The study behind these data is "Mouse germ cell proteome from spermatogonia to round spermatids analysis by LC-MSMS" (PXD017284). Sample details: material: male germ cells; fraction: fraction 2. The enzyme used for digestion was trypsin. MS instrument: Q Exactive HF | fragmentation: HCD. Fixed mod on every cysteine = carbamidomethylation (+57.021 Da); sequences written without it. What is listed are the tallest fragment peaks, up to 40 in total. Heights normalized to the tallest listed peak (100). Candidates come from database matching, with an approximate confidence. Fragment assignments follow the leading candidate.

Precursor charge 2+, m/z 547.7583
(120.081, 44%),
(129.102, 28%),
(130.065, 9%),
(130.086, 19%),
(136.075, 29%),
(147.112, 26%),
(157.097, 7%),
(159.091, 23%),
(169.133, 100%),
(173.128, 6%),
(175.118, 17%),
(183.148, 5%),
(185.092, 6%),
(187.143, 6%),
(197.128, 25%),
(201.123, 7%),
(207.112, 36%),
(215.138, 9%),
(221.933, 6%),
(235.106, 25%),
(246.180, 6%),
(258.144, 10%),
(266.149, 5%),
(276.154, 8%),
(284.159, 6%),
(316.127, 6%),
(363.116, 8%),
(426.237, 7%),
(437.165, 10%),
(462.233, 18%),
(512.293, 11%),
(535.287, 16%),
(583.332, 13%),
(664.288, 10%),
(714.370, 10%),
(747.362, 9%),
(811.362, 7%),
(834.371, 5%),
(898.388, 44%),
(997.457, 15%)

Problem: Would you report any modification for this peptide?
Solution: No, there is none to report.

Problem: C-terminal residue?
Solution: That is lysine (K).

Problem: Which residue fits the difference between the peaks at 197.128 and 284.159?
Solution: The match is serine (S): gap 87.031, residue mass 87.032.

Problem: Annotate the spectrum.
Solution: 147.11 (y1 +K), 276.15 (y2 +E), 462.23 (y3 +W), 664.29 (y5 +SD), 811.36 (y6 +F), 898.39 (y7 +S), 997.46 (y8 +V), 197.13 (b2 +PV), 284.16 (b3 +S), 129.10 (y1-18), 130.09 (y1-17), 258.14 (y2-18), 266.15 (b3-18), 169.13 (a2), 207.11 (internal-SF-28), 235.11 (internal-SF), 316.13 (internal-WE), 437.17 (internal-SFSD), 120.08 (immonium F), 159.09 (immonium W)

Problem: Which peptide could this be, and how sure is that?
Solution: PVSFSDWEK
Posterior probability: 99%

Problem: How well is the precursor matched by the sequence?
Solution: Taking 547.7613 as the calculated m/z, the error equals -5.5 ppm.

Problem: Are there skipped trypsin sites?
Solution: No missed cleavages.